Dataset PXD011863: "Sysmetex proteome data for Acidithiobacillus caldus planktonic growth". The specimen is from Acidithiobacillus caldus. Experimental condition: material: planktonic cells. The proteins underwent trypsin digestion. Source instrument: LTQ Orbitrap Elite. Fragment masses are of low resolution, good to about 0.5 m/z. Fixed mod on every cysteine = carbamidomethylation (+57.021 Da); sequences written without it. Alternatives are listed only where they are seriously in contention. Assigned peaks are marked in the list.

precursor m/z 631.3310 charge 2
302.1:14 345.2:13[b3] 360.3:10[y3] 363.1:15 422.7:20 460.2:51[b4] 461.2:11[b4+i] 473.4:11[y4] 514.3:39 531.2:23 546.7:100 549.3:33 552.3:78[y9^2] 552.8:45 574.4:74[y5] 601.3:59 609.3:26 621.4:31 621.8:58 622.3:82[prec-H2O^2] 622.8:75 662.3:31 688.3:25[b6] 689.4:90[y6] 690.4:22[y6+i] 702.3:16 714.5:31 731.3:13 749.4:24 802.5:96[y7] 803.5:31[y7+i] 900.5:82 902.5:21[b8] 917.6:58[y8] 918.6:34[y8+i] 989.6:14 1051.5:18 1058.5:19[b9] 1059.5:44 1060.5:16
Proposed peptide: TGWDLDTLRGK
Match confidence: secure
Next best: none in contention
Calculated mass: 1260.6463 Da; Error: +0.9 ppm; Intensity explained: 47%; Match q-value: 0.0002; From protein: Sugar kinase (BAE27_08375, A0A1E7YYU3); Taxon: Acidithiobacillus caldus; Order not fixed by the main ion series: T1-G2, G10-K11